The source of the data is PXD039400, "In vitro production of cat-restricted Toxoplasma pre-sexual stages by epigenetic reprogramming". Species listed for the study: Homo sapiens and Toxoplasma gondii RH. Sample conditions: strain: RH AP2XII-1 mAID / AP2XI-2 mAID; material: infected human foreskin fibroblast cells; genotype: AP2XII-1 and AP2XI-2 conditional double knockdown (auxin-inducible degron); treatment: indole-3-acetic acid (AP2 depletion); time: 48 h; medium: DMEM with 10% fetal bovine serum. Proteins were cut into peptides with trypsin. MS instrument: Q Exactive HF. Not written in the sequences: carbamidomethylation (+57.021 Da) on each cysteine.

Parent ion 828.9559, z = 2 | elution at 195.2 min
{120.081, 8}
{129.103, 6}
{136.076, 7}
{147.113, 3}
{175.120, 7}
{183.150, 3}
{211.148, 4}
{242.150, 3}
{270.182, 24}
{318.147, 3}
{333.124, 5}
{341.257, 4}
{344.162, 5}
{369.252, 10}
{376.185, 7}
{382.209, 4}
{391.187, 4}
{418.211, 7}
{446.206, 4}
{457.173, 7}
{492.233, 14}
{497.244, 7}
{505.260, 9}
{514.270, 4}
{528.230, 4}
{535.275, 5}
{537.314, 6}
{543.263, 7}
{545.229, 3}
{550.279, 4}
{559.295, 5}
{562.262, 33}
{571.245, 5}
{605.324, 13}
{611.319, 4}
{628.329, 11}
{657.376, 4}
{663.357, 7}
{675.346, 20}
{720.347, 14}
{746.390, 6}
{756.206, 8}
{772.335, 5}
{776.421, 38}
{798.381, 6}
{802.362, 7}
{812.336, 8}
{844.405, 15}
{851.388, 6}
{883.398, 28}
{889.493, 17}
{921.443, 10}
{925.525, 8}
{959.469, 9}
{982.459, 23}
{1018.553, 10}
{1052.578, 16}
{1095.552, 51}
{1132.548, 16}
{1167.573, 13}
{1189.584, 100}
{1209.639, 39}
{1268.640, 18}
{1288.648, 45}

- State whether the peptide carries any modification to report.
  None to report.

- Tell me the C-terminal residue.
  That is lysine (K).

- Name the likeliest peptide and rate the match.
  GVIVVGDQLTLWNDK
Confidence: 99%

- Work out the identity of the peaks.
  147.113  y1
376.185  y3
562.262  y4
675.346  y5
889.493  y7
1132.548  y9
1189.584  y10
1288.648  y11
270.182  b3
369.252  b4
545.229  y4-NH3
129.103  a2
341.257  a4